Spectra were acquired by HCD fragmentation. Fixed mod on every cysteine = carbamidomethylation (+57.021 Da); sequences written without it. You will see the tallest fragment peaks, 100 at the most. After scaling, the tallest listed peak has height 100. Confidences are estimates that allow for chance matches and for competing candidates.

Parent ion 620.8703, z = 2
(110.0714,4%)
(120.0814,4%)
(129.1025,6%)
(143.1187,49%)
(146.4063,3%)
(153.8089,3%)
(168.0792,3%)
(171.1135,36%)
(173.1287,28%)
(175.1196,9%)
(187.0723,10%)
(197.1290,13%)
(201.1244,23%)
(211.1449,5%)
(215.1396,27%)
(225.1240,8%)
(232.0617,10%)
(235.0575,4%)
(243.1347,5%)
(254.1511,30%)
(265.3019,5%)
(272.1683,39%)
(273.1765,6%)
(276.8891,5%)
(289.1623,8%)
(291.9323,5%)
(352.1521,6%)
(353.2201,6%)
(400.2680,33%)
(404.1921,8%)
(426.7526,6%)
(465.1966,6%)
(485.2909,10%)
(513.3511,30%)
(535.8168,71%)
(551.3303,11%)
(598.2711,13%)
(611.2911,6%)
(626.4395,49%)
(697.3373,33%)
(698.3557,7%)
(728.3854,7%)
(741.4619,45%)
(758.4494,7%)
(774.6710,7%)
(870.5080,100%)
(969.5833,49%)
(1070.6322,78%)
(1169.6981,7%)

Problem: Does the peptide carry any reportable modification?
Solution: Nope.

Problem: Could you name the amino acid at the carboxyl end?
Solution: The residue is arginine (R).

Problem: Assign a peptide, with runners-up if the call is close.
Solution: {"AVTVEDLIKPR": "99%"}

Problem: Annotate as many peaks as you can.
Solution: {"a2": 143.12, "b2": 171.11, "internal VT-CO": 173.13, "y1": 175.12, "internal VT": 201.12, "b3-H2O": 254.15, "y2": 272.17, "b4-H2O": 353.22, "y3": 400.27, "y7-H2O²⁺": 426.75, "b9²⁺": 485.29, "y4": 513.35, "y9²⁺": 535.82, "y5": 626.44, "b7": 728.39, "y6": 741.46, "y7": 870.51, "y8": 969.58, "y9": 1070.63, "y10": 1169.70}

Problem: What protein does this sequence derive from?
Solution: Sodium/iodide cotransporter (SLC5A5, Q92911), residues 364 to 374.

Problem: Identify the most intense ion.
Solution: Identity of m/z 870.5080: y7 - the last 7 residues (EDLIKPR), charge 1+.

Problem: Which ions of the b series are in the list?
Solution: b2, b7 and b9.

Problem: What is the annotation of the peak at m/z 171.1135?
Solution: That's b2 at m/z 171.1135, in other words the first 2 residues (AV), charge 1+.